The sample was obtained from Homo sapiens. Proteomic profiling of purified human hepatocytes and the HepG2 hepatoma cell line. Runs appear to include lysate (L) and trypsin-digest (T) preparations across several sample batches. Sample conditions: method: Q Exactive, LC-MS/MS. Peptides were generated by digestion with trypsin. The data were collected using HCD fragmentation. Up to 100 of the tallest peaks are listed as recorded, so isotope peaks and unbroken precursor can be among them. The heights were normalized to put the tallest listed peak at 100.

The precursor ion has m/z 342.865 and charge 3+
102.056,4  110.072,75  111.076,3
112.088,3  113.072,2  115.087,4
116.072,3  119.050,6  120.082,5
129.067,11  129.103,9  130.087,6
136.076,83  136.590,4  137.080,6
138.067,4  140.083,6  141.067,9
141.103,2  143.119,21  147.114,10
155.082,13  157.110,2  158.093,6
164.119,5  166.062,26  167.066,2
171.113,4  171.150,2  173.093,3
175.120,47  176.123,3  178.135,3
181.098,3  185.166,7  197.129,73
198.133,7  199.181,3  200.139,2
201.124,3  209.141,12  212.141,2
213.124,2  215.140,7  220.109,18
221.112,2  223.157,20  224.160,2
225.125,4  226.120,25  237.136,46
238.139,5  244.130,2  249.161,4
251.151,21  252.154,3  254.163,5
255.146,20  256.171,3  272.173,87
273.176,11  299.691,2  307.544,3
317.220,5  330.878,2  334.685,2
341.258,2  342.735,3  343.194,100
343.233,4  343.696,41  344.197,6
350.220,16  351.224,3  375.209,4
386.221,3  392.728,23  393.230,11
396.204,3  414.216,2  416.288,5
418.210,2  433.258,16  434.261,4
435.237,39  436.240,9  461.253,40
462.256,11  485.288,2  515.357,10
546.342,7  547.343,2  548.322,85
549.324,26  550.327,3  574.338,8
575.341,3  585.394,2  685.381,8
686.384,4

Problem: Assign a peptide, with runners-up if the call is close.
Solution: ELVHLYPR
Estimated confidence: 99%

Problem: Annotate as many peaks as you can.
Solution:
- y2, 272.17
- y4, 548.32
- imm(Y), 136.08
- imm(H), 110.07
- y1, 175.12
- int. VH, 237.14
- b4-H2O, 461.25
- y3, 435.24
- y4 isotope, 549.32
- y6++, 392.73
- int. HL, 251.15
- y2-NH3, 255.15
- int. HL-CO, 223.16
- int. LVH, 350.22
- int. VH-CO, 209.14
- b4-H2O isotope, 462.26
- y6++ isotope, 393.23
- y2 isotope, 273.18
- y3 isotope, 436.24
- b5-H2O, 574.34
- y5, 685.38
- a2, 215.14
- y1-NH3, 158.09
- imm(Y) isotope, 137.08
- y2-H2O, 254.16
- int. VH isotope, 238.14
- b2-H2O, 225.13
- y2++, 136.59
- a1, 102.06
- y5 isotope, 686.38
- imm(R-NH3), 112.09
- y4 2nd isotope, 550.33
- imm(H) isotope, 111.08
- b5-H2O isotope, 575.34
- y1 isotope, 176.12
- int. HL isotope, 252.15
- int. LVH isotope, 351.22
- int. HLY, 414.22
- y3-NH3, 418.21
- int. HL-CO isotope, 224.16
- y1-H2O, 157.11
- y5-NH3++, 334.69

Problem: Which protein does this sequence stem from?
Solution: Serine--tRNA ligase, mitochondrial (SARS2, Q9NP81), residues 148 to 155.

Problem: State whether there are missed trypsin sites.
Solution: Zero.

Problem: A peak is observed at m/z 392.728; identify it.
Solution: m/z 392.728 is y6++: the last 6 residues (VHLYPR), charge 2+.

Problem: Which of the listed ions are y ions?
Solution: y1, y2, y3, y4, y5 and y6.